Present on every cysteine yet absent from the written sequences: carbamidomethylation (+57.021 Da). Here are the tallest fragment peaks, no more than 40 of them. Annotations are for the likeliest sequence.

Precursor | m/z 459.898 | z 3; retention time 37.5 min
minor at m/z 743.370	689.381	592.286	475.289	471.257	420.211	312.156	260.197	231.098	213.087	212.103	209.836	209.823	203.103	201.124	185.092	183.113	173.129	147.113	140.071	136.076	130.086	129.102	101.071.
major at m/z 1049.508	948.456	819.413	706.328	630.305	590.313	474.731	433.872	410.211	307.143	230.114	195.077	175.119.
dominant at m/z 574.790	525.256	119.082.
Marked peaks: y1 +K (147.11) | y2 +C (307.14) | y4 +RE (592.29) | y5 +N (706.33) | y6 +L (819.41) | y6²⁺ (410.21) | y7 +E (948.46) | y7²⁺ (474.73) | y8 +T (1049.51) | y8²⁺ (525.26) | y9²⁺ +V (574.79) | b2 +TQ (230.11) | y1-H2O (129.10) | y1-NH3 (130.09) | y10-NH3²⁺ (630.31) | b2-H2O (212.10) | b2-NH3 (213.09) | b3-NH3 (312.16) | internal VT-CO (173.13) | internal VT-H2O (183.11) | internal VT (201.12) | internal TE-CO (203.10) | internal TE (231.10) | Imm-Q (101.07)
Match: TQVTELNRECK (confidence 99%)
Mods: only the fixed ones | Monoisotopic mass: 1376.6718 Da | Share of listed intensity explained: 66% | Bonds covered: 8 of 10 | From protein: Envoplakin (EVPL, Q92817) | Location: 1490-1500 | Neutral mass: 1376.672 Da

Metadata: organism=Homo sapiens. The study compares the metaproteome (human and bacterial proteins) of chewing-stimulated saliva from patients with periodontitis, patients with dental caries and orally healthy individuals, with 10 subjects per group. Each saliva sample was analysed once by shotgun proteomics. Conditions of this sample: material: stimulated saliva; extract: LysC and trypsin digest; method: nano-LC C18 reversed phase, Q Exactive HF, top12 DDA HCD. enzyme=trypsin. Fragmentation type: HCD.